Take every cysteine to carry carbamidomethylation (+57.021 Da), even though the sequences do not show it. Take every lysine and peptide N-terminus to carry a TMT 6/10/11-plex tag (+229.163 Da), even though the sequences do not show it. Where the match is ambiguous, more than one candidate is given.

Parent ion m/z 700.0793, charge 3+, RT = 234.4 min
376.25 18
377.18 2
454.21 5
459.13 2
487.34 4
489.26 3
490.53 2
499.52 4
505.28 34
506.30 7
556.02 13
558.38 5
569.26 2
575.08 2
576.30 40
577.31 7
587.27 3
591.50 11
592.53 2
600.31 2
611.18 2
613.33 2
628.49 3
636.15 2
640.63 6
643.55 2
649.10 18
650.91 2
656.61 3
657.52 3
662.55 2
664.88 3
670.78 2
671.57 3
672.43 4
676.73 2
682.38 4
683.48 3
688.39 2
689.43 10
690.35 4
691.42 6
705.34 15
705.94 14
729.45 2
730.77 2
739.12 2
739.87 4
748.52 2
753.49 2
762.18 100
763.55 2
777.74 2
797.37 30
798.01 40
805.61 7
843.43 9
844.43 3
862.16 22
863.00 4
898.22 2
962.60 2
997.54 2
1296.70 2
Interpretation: LLLCNPGLADLIAEK
Estimated probability: 99%
Mods: only the fixed ones | Formula: C89[13C]8H166N20[15N]2O26S | Calculated mass: 2097.2273 Da | Intensity explained: 70% | Bond coverage: 10 of 14 | Protein: Glycogen phosphorylase, liver form (Pygl, P09811) | Position in protein: 493-507 | Termini: one end was not made by the enzyme
Labelled peaks:
376.25: y1
505.28: y2
576.30: y3
689.43: y4
628.49: y10²⁺
729.45: b4
843.43: b5
997.54: b7
556.02: b8²⁺
591.50: b9²⁺
1296.70: b10
649.10: b10²⁺
705.34: b11²⁺
762.18: b12²⁺
797.37: b13²⁺
862.16: b14²⁺
487.34: y2-H2O
558.38: y3-H2O
672.43: y4-NH3
377.18: y1 isotope
506.30: y2 isotope
577.31: y3 isotope
690.35: y4 isotope
844.43: b5 isotope

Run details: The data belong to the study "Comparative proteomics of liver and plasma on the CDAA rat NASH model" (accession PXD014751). Derived from Rattus norvegicus. The sample: strain: Han Wistar (RjHan:WI); time: 12 weeks on diet; diet: CDAA and CSAA animals mixed in one TMT plex. The protease used was trypsin. Fragmentation: CID; instrument: Orbitrap Fusion Lumos. Low-resolution MS/MS; allow 0.5 m/z on fragment masses.